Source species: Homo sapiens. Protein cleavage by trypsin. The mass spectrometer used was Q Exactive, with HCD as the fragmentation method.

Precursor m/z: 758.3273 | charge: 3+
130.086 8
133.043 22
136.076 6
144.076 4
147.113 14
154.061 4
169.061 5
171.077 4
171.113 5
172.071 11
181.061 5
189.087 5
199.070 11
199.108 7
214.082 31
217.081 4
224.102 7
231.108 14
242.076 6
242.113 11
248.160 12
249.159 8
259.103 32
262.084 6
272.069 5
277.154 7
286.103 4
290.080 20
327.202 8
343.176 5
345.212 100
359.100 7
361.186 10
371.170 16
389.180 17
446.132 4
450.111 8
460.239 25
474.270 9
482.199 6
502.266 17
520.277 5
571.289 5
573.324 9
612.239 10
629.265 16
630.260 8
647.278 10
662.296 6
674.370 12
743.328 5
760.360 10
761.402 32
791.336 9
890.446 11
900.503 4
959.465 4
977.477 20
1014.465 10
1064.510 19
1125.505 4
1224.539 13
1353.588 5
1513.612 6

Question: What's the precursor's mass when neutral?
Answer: With 1.00728 as the proton mass, (m/z − 1.00728) × 3 = 2271.960 Da.

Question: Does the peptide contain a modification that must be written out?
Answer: Yes. Mods: carbamidomethylation on the N-terminus, carbamidomethylation on C8 and carbamidomethylation on C10.

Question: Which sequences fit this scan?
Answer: [Carbamidomethyl]-NSPGSFIC[Carbamidomethyl]EC[Carbamidomethyl]SSESTLDPTK (85%)

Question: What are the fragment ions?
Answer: {"y1": 147.113, "y2": 248.160, "y3": 345.212, "y4": 460.239, "y5": 573.324, "y6": 674.370, "y7": 761.402, "y8": 890.446, "y9": 977.477, "y10": 1064.510, "y11": 1224.539, "y12": 1353.588, "y13": 1513.612, "b1": 172.071, "b2": 259.103, "b6": 647.278, "b7": 760.360, "y1-NH3": 130.086, "y3-H2O": 327.202, "y9-H2O": 959.465, "b2-NH3": 242.076, "b5-H2O": 482.199, "b6-H2O": 629.265, "b7-NH3": 743.328, "a1": 144.076, "a2": 231.108, "internal ST-H2O": 171.077, "internal PT-CO": 171.113, "internal ST": 189.087, "internal SE-H2O": 199.070, "internal PT": 199.108, "internal SE": 217.081, "internal SPG-H2O": 224.102, "internal SPG": 242.113, "internal C[Carbamidomethyl]E-CO": 262.084, "internal C[Carbamidomethyl]E-H2O": 272.069, "internal C[Carbamidomethyl]E": 290.080, "internal PGSF": 389.180, "internal C[Carbamidomethyl]EC[Carbamidomethyl]": 450.111, "internal PGSFI": 502.266, "internal PGSFIC[Carbamidomethyl]": 662.296, "C(cam) immonium": 133.043}

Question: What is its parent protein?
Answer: Fibrillin-1 (FBN1, P35555), residues 823 to 842.

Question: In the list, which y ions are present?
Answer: y1, y2, y3, y4, y5, y6, y7, y8, y9, y10, y11, y12 and y13.